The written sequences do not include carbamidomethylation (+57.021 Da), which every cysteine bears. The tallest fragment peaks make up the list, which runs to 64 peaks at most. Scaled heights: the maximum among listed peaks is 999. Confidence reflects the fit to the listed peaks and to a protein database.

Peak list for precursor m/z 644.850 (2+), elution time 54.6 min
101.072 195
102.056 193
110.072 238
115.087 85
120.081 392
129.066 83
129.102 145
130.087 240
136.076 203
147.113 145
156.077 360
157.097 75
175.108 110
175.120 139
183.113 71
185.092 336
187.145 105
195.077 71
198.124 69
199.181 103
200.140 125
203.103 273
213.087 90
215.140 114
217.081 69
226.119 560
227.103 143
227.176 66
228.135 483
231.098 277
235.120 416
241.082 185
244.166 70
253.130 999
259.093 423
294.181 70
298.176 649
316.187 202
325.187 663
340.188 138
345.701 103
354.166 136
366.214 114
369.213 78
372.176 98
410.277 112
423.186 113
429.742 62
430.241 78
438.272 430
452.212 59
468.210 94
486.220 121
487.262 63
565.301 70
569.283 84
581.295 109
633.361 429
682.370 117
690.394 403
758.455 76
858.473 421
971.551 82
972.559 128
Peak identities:
| m/z | ion |
|---|---|
| 156.077 | y1 +H |
| 253.130 | y2 +P |
| 366.214 | y3 +I |
| 690.394 | y6 +PQV |
| 345.701 | y6(2+) |
| 259.093 | b2 +EE |
| 372.176 | b3 +I |
| 486.220 | b4 +N |
| 235.120 | y2-H2O |
| 241.082 | b2-H2O |
| 354.166 | b3-H2O |
| 468.210 | b4-H2O |
| 581.295 | b5-H2O |
| 102.056 | a1 |
| 231.098 | a2 |
| 325.187 | int. NLP |
| 438.272 | int. INLP |
| 101.072 | imm(Q) |
| 110.072 | imm(H) |
Proposed peptide: EEINLPQVIPH
Estimated confidence: very high
Modified residues: none | Formula: C58H93N15O18 | Explained intensity: 43% | Cleavages seen: 7 of 10 | Precursor neutral mass: 1287.685 Da

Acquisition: Peptides were generated by digestion with trypsin. Fragmentation mode: HCD.